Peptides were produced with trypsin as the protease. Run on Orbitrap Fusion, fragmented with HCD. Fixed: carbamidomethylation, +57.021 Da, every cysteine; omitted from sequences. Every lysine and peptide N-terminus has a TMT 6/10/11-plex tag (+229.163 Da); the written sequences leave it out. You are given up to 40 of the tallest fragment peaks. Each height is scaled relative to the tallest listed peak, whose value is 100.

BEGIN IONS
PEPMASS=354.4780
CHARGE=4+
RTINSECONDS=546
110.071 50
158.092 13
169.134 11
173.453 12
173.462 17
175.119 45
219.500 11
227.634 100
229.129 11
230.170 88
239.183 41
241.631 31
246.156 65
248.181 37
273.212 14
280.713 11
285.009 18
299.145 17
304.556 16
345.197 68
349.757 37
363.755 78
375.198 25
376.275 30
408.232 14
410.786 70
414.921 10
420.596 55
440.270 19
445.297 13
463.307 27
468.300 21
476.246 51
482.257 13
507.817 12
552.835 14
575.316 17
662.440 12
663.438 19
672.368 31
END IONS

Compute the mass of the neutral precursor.
Take the m/z, subtract 1.00728, multiply what remains by 4, and you get 1413.883 Da.

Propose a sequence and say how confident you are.
RKPVTEAR
Confidence: 0.99

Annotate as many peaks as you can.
{"y1-NH3": 158.092, "y1": 175.119, "y2-NH3": 229.129, "tag ion": 230.170, "y2": 246.156, "b2-NH3++": 363.755, "y3": 375.198, "y4": 476.246, "y5": 575.316, "y6": 672.368}